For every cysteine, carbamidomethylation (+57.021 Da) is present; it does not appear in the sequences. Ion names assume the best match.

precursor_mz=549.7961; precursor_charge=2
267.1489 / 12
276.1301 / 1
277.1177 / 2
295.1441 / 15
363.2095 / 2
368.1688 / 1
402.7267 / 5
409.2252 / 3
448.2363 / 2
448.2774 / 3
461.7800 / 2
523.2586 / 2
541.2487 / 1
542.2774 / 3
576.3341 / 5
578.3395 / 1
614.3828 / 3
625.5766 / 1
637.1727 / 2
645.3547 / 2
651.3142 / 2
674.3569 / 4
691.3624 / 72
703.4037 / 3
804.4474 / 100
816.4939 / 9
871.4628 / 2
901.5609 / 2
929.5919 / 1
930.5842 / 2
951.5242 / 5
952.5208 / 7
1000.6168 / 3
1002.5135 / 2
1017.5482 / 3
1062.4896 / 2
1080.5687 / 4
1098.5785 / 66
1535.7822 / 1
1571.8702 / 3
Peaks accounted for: 448.2774 y3 +SK[hydroxyisobutyryl]K; 576.3341 y4 +Q; 691.3624 y5 +D; 804.4474 y6 +I; 402.7267 y6++; 951.5242 y7 +F; 295.1441 b2 +FF; 523.2586 b4 +ID; 651.3142 b5 +Q; 267.1489 a2; 1098.5785 p
Top hit: FFIDQSK[hydroxyisobutyryl]K
ID confidence: 65%
Runners-up: FFIDQSKK[hydroxyisobutyryl] (prob. 20%)
Organism: Mus musculus
Neutral mass: 1097.578 Da

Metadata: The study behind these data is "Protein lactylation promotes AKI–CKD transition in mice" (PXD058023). The biological material was derived from Mus musculus. Recorded for this sample: material: kidney. The protease here was trypsin. Acquisition was done on timsTOF Pro. Charge deconvolution was applied to those fragments whose charge was readable.